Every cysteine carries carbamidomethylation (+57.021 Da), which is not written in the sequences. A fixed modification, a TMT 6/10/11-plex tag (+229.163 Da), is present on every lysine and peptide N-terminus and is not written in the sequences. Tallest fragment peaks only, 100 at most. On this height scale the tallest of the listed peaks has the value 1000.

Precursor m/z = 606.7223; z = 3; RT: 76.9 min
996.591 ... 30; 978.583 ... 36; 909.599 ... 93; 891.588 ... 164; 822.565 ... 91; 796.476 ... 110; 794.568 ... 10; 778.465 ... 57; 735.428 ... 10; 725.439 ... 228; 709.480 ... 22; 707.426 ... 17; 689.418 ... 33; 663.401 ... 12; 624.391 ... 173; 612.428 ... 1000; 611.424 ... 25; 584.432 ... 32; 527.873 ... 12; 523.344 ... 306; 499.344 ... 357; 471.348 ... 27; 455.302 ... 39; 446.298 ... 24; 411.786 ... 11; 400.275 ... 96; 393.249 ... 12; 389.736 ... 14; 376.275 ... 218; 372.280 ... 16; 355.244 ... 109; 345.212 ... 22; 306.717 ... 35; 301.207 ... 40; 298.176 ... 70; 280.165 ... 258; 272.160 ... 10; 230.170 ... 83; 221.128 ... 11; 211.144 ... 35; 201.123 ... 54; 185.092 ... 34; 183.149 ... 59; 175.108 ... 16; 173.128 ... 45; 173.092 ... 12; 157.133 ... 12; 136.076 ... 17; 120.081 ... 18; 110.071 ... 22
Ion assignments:
612.428  b4
499.344  b3
523.344  y2
280.165  int PIS-H2O
725.439  y4
376.275  y1
624.391  y3
891.588  b7-H2O
796.476  y5
400.275  b2
909.599  b7
822.565  b6
230.170  cleaved tag
298.176  int PIS
183.149  int LP-CO
778.465  y5-H2O
201.123  int IS
173.128  int IS-CO
301.207  b1
978.583  y7-H2O
211.144  int LP
584.432  a4
996.591  y7
471.348  a3
709.480  b5
120.081  imm(F)
707.426  y4-H2O
372.280  a2
389.736  y5-H2O++
173.092  int AT
272.160  int SLA
794.568  a6
Interpretation: AVVLPISLATTFK
Reliability: 99%
PTMs: only the fixed ones
Elemental formula: C81[13C]8H150N16[15N]2O21
Monoisotopic mass: 1817.1432 Da
Precursor mass error: +1.0 ppm
Share of listed intensity explained: 89%
Backbone bonds with an ion: 12 of 12
Source protein: Cystathionine gamma-lyase (Cth, Q8VCN5)
Residues: 35-47
Protein's organism: Mus musculus
Measured neutral mass: 1817.145 Da

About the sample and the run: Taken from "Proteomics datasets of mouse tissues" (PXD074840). The sample analysed here came from Mus musculus. Experimental condition: strain: C57BL/6N; sex: male and female mixed in TMT set. For digestion, trypsin was used. The spectra come from Orbitrap Exploris 240, and fragmentation was by HCD.